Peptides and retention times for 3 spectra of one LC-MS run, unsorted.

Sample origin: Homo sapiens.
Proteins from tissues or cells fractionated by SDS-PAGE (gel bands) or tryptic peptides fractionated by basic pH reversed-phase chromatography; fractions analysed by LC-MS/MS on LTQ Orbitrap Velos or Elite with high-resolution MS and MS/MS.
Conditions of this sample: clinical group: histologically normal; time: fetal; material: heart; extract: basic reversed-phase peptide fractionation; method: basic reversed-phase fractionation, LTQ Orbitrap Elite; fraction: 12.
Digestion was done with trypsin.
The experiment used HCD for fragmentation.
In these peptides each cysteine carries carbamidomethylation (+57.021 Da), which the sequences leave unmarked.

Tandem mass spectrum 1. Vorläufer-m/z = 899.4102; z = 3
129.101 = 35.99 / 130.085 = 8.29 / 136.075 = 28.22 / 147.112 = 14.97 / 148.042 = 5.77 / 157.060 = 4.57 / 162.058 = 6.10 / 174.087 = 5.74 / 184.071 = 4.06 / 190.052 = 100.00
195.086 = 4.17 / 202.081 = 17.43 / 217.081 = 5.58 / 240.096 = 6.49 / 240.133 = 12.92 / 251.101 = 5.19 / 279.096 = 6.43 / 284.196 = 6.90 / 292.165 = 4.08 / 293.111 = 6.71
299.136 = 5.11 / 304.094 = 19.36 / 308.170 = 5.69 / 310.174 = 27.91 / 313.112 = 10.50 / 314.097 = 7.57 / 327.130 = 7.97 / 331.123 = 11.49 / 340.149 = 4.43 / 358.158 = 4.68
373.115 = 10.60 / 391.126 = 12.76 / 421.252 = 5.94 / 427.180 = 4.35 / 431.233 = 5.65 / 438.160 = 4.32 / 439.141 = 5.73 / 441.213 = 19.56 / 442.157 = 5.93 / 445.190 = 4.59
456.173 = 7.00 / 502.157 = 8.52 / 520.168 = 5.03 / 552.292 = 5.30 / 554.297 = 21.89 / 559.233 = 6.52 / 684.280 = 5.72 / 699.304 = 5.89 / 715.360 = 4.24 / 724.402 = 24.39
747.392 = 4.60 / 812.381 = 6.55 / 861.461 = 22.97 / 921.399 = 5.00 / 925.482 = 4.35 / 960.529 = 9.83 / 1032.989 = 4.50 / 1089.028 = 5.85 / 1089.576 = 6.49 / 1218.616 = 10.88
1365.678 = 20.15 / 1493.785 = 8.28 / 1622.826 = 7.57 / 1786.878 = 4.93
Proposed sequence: (+42.01)-M(+15.99)NSELDYYEKFEEVHGILMYK (prob. 99%)
Ion assignments:
129.101 = 35.99 "y1-H2O" / 130.085 = 8.29 "y1-NH3" / 136.075 = 28.22 "immonium Y" / 147.112 = 14.97 "y1" / 148.042 = 5.77 "?" / 157.060 = 4.57 "?" / 162.058 = 6.10 "a1" / 174.087 = 5.74 "internal NS-CO" / 184.071 = 4.06 "internal NS-H2O" / 190.052 = 100.00 "b1"
195.086 = 4.17 "internal HG" / 202.081 = 17.43 "internal NS" / 217.081 = 5.58 "internal SE" / 240.096 = 6.49 "b2-CH4SO" / 240.133 = 12.92 "?" / 251.101 = 5.19 "internal DY-CO" / 279.096 = 6.43 "internal DY" / 284.196 = 6.90 "internal GIL" / 292.165 = 4.08 "y2-H2O" / 293.111 = 6.71 "internal YE"
299.136 = 5.11 "?" / 304.094 = 19.36 "b2" / 308.170 = 5.69 "internal HGI" / 310.174 = 27.91 "y2" / 313.112 = 10.50 "internal NSE-H2O" / 314.097 = 7.57 "?" / 327.130 = 7.97 "b3-CH4SO" / 331.123 = 11.49 "internal NSE" / 340.149 = 4.43 "internal ELD-H2O" / 358.158 = 4.68 "internal ELD"
373.115 = 10.60 "b3-H2O" / 391.126 = 12.76 "b3" / 421.252 = 5.94 "internal HGIL" / 427.180 = 4.35 "?" / 431.233 = 5.65 "y7++" / 438.160 = 4.32 "?" / 439.141 = 5.73 "?" / 441.213 = 19.56 "y3" / 442.157 = 5.93 "internal DYY" / 445.190 = 4.59 "internal SELD"
456.173 = 7.00 "b4-CH4SO" / 502.157 = 8.52 "b4-H2O" / 520.168 = 5.03 "b4" / 552.292 = 5.30 "?" / 554.297 = 21.89 "y4" / 559.233 = 6.52 "?" / 684.280 = 5.72 "b6-CH4SO" / 699.304 = 5.89 "?" / 715.360 = 4.24 "?" / 724.402 = 24.39 "y6"
747.392 = 4.60 "y12++" / 812.381 = 6.55 "?" / 861.461 = 22.97 "y7" / 921.399 = 5.00 "?" / 925.482 = 4.35 "?" / 960.529 = 9.83 "y8" / 1032.989 = 4.50 "?" / 1089.028 = 5.85 "y17++" / 1089.576 = 6.49 "y9" / 1218.616 = 10.88 "y10"
1365.678 = 20.15 "y11" / 1493.785 = 8.28 "y12" / 1622.826 = 7.57 "y13" / 1786.878 = 4.93 "?"
Retention time: 58.9 min

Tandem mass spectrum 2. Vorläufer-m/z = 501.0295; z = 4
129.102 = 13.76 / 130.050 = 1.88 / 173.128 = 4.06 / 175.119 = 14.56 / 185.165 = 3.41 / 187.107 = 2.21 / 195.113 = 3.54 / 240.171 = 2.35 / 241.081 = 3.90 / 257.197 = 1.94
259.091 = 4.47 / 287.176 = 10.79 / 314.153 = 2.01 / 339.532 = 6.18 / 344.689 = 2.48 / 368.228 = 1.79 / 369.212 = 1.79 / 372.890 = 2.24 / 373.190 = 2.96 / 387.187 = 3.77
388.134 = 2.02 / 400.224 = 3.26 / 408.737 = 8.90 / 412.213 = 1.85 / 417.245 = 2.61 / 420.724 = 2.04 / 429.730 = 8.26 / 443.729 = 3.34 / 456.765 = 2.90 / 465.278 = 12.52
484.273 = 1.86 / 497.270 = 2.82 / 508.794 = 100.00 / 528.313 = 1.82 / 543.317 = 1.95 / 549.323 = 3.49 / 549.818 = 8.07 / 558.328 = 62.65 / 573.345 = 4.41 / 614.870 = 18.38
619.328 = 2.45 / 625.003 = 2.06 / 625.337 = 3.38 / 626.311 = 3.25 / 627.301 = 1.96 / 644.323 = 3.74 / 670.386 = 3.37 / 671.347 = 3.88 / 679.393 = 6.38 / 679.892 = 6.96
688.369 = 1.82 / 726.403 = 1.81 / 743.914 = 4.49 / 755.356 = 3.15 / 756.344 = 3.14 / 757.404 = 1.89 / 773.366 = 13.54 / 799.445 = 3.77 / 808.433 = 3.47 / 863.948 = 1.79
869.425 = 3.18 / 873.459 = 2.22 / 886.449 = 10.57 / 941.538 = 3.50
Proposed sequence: KKEEEELVSLKDRIER (prob. 99%)
Ion assignments:
129.102 = 13.76 "b2++" / 130.050 = 1.88 "?" / 173.128 = 4.06 "?" / 175.119 = 14.56 "y1" / 185.165 = 3.41 "?" / 187.107 = 2.21 "internal VS" / 195.113 = 3.54 "?" / 240.171 = 2.35 "b2-NH3" / 241.081 = 3.90 "internal EE-H2O" / 257.197 = 1.94 "b2"
259.091 = 4.47 "internal EE" / 287.176 = 10.79 "y4++" / 314.153 = 2.01 "b5-NH3++" / 339.532 = 6.18 "y8+++" / 344.689 = 2.48 "y5++" / 368.228 = 1.79 "b3-H2O" / 369.212 = 1.79 "b3-NH3" / 372.890 = 2.24 "?" / 373.190 = 2.96 "?" / 387.187 = 3.77 "b6++"
388.134 = 2.02 "internal EEE" / 400.224 = 3.26 "?" / 408.737 = 8.90 "y6++" / 412.213 = 1.85 "?" / 417.245 = 2.61 "y3" / 420.724 = 2.04 "?" / 429.730 = 8.26 "?" / 443.729 = 3.34 "b7++" / 456.765 = 2.90 "y7-NH3++" / 465.278 = 12.52 "y7++"
484.273 = 1.86 "?" / 497.270 = 2.82 "b4-H2O" / 508.794 = 100.00 "y8++" / 528.313 = 1.82 "?" / 543.317 = 1.95 "?" / 549.323 = 3.49 "y9-H2O++" / 549.818 = 8.07 "y9-NH3++" / 558.328 = 62.65 "y9++" / 573.345 = 4.41 "y4" / 614.870 = 18.38 "y10++"
619.328 = 2.45 "?" / 625.003 = 2.06 "y15+++" / 625.337 = 3.38 "y15+++ iso1" / 626.311 = 3.25 "b5-H2O" / 627.301 = 1.96 "b5-NH3" / 644.323 = 3.74 "b5" / 670.386 = 3.37 "y11-H2O++" / 671.347 = 3.88 "y5-NH3" / 679.393 = 6.38 "y11++" / 679.892 = 6.96 "y11++ iso1"
688.369 = 1.82 "y5" / 726.403 = 1.81 "?" / 743.914 = 4.49 "y12++" / 755.356 = 3.15 "b6-H2O" / 756.344 = 3.14 "b6-NH3" / 757.404 = 1.89 "?" / 773.366 = 13.54 "b6" / 799.445 = 3.77 "y6-NH3" / 808.433 = 3.47 "y13++" / 863.948 = 1.79 "y14-H2O++"
869.425 = 3.18 "b7-NH3" / 873.459 = 2.22 "?" / 886.449 = 10.57 "b7" / 941.538 = 3.50 "?"
Retention time: 30.5 min

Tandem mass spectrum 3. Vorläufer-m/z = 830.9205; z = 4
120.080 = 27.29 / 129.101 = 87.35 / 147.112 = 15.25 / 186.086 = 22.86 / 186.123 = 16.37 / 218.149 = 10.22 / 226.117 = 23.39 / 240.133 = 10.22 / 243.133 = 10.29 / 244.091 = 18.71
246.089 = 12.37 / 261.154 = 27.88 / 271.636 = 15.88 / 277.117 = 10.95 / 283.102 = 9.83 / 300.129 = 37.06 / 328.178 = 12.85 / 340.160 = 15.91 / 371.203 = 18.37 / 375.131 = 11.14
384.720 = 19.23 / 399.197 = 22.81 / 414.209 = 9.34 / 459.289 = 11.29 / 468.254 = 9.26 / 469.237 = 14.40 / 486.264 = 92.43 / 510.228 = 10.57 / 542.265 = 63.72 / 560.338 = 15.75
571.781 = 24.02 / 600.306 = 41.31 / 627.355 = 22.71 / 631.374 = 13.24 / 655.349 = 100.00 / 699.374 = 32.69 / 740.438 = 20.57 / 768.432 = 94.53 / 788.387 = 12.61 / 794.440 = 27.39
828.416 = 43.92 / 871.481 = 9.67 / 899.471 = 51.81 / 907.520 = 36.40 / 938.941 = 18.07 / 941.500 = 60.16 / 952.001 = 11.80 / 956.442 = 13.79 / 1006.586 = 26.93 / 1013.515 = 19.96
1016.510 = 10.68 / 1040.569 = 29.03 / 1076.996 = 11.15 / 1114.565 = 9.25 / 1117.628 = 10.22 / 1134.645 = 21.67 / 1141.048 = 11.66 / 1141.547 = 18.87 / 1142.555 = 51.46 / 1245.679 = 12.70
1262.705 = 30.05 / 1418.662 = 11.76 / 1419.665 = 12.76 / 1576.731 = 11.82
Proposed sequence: RGEAQLLMNEFESAKGDFEKVLEVNPQNK (prob. 99%)
Ion assignments:
120.080 = 27.29 "immonium F" / 129.101 = 87.35 "y1-H2O" / 147.112 = 15.25 "y1" / 186.086 = 22.86 "?" / 186.123 = 16.37 "internal KG" / 218.149 = 10.22 "?" / 226.117 = 23.39 "internal PQ" / 240.133 = 10.22 "?" / 243.133 = 10.29 "internal LE" / 244.091 = 18.71 "internal NE"
246.089 = 12.37 "internal MN" / 261.154 = 27.88 "y2" / 271.636 = 15.88 "b5++" / 277.117 = 10.95 "internal EF" / 283.102 = 9.83 "?" / 300.129 = 37.06 "?" / 328.178 = 12.85 "b6++" / 340.160 = 15.91 "internal NPQ" / 371.203 = 18.37 "y3-H2O" / 375.131 = 11.14 "internal MNE"
384.720 = 19.23 "b7++" / 399.197 = 22.81 "?" / 414.209 = 9.34 "b4" / 459.289 = 11.29 "?" / 468.254 = 9.26 "y4-H2O" / 469.237 = 14.40 "y4-NH3" / 486.264 = 92.43 "y4" / 510.228 = 10.57 "?" / 542.265 = 63.72 "b5" / 560.338 = 15.75 "?"
571.781 = 24.02 "b10++" / 600.306 = 41.31 "y5" / 627.355 = 22.71 "a6" / 631.374 = 13.24 "?" / 655.349 = 100.00 "b6" / 699.374 = 32.69 "y6" / 740.438 = 20.57 "a7" / 768.432 = 94.53 "b7" / 788.387 = 12.61 "?" / 794.440 = 27.39 "?"
828.416 = 43.92 "y7" / 871.481 = 9.67 "a8" / 899.471 = 51.81 "b8" / 907.520 = 36.40 "?" / 938.941 = 18.07 "b17++" / 941.500 = 60.16 "y8" / 952.001 = 11.80 "y17++" / 956.442 = 13.79 "?" / 1006.586 = 26.93 "?" / 1013.515 = 19.96 "b9"
1016.510 = 10.68 "y18++" / 1040.569 = 29.03 "y9" / 1076.996 = 11.15 "b19++" / 1114.565 = 9.25 "a10" / 1117.628 = 10.22 "?" / 1134.645 = 21.67 "?" / 1141.048 = 11.66 "b20++" / 1141.547 = 18.87 "b20++ iso1" / 1142.555 = 51.46 "b10" / 1245.679 = 12.70 "?"
1262.705 = 30.05 "?" / 1418.662 = 11.76 "b12" / 1419.665 = 12.76 "b12 iso1" / 1576.731 = 11.82 "b14"
Retention time: 66.2 min